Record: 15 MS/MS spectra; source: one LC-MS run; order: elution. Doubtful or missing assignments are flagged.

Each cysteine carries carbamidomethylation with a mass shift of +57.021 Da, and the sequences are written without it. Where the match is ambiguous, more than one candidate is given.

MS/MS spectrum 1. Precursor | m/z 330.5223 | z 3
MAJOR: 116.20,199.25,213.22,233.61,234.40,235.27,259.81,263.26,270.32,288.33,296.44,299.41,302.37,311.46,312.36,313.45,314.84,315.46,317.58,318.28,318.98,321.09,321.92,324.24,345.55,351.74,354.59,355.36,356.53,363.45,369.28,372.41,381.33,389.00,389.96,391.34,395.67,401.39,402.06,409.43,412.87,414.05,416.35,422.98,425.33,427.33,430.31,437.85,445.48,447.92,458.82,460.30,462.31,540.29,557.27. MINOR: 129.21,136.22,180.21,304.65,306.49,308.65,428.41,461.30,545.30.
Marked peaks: none
Leading candidate: no peptide assigned

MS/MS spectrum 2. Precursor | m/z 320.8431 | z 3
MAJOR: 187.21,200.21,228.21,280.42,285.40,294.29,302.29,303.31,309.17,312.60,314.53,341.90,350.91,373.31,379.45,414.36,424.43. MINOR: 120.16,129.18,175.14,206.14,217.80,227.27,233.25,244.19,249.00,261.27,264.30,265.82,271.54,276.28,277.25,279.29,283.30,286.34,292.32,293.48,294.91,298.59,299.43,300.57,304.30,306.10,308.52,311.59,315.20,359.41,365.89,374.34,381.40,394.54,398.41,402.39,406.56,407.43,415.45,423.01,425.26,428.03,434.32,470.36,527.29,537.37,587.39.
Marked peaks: none
Leading candidate: none found

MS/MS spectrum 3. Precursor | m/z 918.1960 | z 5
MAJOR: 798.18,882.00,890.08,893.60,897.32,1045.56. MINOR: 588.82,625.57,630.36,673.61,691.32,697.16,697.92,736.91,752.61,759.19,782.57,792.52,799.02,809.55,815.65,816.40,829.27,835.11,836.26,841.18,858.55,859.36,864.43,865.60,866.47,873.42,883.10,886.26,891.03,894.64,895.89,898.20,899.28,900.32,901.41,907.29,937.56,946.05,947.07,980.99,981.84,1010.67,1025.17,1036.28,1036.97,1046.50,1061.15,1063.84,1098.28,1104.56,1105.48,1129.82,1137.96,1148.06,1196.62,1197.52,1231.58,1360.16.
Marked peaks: none
Leading candidate: no confident match

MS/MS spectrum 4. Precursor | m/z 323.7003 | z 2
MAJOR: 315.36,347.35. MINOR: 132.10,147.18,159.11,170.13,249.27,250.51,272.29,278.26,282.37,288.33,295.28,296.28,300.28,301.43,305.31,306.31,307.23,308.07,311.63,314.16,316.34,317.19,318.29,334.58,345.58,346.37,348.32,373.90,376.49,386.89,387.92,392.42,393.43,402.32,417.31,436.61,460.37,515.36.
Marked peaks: none
Leading candidate: no peptide assigned

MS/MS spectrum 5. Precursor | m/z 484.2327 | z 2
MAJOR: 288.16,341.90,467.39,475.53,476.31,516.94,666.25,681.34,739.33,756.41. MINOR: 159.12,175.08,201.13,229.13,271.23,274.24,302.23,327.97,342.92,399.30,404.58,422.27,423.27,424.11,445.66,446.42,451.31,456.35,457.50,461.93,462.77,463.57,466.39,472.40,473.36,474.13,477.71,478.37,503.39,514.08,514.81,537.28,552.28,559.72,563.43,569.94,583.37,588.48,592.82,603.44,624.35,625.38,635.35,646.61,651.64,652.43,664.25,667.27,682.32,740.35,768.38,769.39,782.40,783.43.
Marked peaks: none
Leading candidate: unassigned

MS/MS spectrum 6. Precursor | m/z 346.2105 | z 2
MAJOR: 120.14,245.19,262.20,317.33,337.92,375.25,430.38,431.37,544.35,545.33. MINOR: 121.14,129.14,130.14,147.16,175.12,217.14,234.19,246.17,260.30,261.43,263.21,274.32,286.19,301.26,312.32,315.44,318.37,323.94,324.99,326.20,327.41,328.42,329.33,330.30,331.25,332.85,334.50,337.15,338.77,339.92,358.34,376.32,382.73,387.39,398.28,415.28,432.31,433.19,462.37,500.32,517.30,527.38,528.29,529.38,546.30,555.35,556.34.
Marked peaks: 147.16 y1 | 544.35 y6 | 129.14 y1-H2O | 431.37 y5 or b4
Leading candidate: FILGGGK
Reliability: 0.55
Other possibilities: LGFGGLK - 0.10

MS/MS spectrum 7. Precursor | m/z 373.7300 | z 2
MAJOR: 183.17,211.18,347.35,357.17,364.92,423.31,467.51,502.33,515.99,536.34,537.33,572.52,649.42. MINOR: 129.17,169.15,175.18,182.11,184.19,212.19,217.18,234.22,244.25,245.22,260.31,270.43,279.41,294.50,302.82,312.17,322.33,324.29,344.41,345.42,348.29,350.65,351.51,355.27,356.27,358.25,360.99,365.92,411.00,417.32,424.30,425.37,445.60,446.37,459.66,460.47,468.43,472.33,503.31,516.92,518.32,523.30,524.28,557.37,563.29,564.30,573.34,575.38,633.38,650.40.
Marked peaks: none
Leading candidate: no peptide assigned

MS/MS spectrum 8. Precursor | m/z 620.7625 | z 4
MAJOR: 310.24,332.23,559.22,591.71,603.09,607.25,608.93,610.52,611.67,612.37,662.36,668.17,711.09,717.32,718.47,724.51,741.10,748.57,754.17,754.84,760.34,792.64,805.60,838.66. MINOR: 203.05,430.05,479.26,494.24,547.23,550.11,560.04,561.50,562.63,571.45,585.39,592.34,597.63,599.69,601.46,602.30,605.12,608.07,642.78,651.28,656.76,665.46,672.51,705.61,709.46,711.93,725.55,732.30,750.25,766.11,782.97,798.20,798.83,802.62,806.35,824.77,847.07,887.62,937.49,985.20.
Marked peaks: 310.24 y2 | 741.10 y12^2 | 805.60 y13^2 | 937.49 y15^2 | 668.17 y16^3 | 717.32 y17^3 | 760.34 y18^3 | 203.05 b2 | 332.23 b3 | 479.26 b4 | 607.25 b5 | 724.51 b18^3 | 591.71 y14^3 or b10-H2O^2
Leading candidate: SDEFQTYESLCRGEDTHDYK
Reliability: 0.90
Other possibilities: none
Formula: C104H150N28O41S
Intensity explained: 38%
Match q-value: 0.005
From protein: procollagen-proline 4-dioxygenase (CGI_10024994, K1QQ59)
Protein positions: 368-387

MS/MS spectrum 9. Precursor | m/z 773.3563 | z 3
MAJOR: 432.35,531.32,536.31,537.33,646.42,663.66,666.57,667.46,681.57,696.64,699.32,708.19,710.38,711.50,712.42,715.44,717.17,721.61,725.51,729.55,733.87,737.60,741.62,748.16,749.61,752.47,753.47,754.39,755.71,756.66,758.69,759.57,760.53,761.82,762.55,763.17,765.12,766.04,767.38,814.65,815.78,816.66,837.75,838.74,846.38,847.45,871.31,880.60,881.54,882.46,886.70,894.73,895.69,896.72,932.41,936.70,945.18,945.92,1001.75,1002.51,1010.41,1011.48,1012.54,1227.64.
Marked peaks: none
Leading candidate: no confident match

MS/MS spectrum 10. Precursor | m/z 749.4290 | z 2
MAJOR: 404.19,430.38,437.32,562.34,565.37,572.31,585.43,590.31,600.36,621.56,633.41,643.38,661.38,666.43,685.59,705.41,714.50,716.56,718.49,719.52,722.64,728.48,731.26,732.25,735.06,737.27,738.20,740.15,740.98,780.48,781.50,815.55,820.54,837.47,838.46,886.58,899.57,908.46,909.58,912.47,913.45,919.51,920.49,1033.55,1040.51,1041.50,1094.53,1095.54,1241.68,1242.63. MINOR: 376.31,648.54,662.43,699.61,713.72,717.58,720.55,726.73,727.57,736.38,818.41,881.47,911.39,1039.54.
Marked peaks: none
Leading candidate: unassigned

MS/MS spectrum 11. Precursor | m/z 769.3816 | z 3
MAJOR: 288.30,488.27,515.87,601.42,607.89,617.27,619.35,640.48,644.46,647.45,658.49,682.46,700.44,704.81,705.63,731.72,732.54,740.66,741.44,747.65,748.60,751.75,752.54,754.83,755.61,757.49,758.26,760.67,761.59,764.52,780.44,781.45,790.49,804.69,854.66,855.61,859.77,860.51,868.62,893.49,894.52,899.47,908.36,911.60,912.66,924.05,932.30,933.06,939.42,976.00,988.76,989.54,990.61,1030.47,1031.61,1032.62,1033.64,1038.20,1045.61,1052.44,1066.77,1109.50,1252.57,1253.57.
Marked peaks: 617.27 y5 | 780.44 y6 | 908.36 y7 | 640.48 y10^2 | 704.81 y11^2 | 740.66 y12^2 | 804.69 y13^2 | 868.62 y14^2 | 932.30 y15^2 | 1045.61 y17^2 | 1066.77 b18^2 | 754.83 b13-H2O^2 | 781.45 y6 M+1
Leading candidate: ESLLQQQAEKDQQYDDLVR
Reliability: 0.99
Other possibilities: none
Formula: C97H156N28O37
Intensity explained: 20%
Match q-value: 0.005

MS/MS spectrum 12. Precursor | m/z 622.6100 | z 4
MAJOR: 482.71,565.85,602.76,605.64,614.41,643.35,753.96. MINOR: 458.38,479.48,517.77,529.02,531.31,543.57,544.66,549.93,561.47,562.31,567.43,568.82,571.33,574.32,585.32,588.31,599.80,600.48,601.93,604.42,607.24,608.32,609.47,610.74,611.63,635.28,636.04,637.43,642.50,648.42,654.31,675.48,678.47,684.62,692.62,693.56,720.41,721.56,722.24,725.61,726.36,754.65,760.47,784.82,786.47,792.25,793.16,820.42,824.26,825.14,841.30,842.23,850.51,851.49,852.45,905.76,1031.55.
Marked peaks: none
Leading candidate: not identified

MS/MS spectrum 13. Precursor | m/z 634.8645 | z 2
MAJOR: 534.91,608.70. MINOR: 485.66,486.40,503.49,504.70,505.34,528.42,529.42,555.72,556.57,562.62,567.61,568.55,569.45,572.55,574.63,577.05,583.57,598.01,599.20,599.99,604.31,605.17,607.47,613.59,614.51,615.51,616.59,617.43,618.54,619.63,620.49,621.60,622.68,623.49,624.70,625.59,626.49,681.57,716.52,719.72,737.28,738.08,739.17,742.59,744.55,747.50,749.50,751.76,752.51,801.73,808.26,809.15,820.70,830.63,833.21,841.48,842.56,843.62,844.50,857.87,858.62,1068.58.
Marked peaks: 744.55 y7 | 1068.58 y10 | 534.91 y10^2 | 841.48 y8-NH3 | 749.50 b7-NH3 | 625.59 p-H2O^2
Leading candidate: SLPLNLQADIGK
Reliability: 0.55
Other possibilities: none

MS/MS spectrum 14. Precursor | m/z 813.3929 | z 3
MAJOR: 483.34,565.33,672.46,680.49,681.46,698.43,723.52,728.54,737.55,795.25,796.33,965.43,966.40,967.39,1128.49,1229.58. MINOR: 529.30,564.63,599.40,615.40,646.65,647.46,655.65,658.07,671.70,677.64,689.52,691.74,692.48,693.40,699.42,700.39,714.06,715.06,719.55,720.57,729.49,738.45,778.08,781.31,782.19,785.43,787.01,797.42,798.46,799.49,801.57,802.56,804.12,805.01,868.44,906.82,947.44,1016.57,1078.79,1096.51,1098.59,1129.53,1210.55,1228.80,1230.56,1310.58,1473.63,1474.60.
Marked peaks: none
Leading candidate: unidentified

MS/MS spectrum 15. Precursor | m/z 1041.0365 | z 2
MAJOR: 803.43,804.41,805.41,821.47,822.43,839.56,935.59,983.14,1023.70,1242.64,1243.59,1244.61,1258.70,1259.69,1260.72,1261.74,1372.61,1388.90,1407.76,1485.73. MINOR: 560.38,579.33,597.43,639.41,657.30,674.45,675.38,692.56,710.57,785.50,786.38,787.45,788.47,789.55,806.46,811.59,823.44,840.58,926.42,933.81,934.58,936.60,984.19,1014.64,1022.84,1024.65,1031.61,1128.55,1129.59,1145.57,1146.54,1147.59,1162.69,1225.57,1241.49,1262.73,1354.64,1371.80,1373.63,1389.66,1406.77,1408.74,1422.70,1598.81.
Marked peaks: none
Leading candidate: none found

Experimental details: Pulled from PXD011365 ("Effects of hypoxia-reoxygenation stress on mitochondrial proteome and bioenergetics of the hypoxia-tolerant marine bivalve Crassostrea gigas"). Organism: Magallana gigas. Recorded for this sample: material: gill mitochondria; extract: phosphoprotein-enriched mitochondrial proteins. Protein digestion was performed with trypsin. Fragmentation method: CID. The fragment scans are low resolution (about ±0.5 m/z).